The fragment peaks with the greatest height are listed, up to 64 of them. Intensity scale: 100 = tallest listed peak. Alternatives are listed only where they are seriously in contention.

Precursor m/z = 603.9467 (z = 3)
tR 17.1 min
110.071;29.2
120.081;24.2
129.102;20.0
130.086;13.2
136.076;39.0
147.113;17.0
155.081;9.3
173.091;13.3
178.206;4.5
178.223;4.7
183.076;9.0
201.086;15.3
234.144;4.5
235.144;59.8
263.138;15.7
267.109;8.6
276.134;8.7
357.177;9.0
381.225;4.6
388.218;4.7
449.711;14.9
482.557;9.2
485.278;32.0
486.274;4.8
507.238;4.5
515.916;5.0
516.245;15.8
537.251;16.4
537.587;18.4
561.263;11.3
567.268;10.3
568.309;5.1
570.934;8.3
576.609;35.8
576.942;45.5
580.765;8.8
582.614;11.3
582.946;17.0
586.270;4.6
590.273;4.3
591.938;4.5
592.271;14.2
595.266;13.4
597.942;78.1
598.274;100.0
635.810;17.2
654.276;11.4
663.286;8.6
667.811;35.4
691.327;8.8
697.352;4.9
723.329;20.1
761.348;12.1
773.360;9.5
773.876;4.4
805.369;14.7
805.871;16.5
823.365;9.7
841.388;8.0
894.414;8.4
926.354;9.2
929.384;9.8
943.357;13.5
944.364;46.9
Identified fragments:
| m/z | ion |
|---|---|
| 147.113 | y1 +K |
| 234.144 | y2 +S |
| 388.218 | y4 +PG |
| 485.278 | y5 +P |
| 761.348 | y7 +EM[Oxidation] |
| 449.711 | y8++ +H |
| 667.811 | y12++ |
| 805.369 | y14++ +FQ |
| 537.251 | y14+++ |
| 201.086 | b2 +EA |
| 841.388 | b7 |
| 663.286 | b11++ |
| 129.102 | y1-H2O |
| 130.086 | y1-NH3 |
| 568.309 | y6-CH4SO |
| 697.352 | y7-CH4SO |
| 590.273 | y11-H2O++ |
| 635.810 | y12-CH4SO++ |
| 723.329 | y13-NH3++ |
| 183.076 | b2-H2O |
| 595.266 | b5-H2O |
| 823.365 | b7-H2O |
| 894.414 | b8-H2O |
| 516.245 | b9-H2O++ |
| 580.765 | b10-H2O++ |
| 654.276 | b11-H2O++ |
| 173.091 | a2 |
| 582.614 | precursor-CH4SO+++ |
| 597.942 | precursor-H2O+++ |
| 598.274 | precursor-NH3+++ |
| 155.081 | int. PG |
| 267.109 | int. HE |
| 276.134 | int. FQ |
| 110.071 | immonium H |
| 120.081 | immonium F |
| 486.274 | y5 isotope |
| 537.587 | y14+++ isotope |
| 582.946 | precursor-CH4SO+++ isotope |
| 805.871 | y14++ isotope |
Possible sequences:
* EAFQHEVAHEM[Oxidation]PPGSK [99%]
Elemental formula: C78H116N22O26S | Share of listed intensity explained: 64% | Bond coverage: 9 of 15 | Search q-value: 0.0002

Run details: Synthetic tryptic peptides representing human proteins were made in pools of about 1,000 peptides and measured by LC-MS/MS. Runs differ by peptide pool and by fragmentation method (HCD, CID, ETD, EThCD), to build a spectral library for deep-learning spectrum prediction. Recorded for this sample: run type: standard; material: synthetic tryptic peptide pool. Acquisition: HCD on Orbitrap Fusion ETD. The peptides are synthetic standards.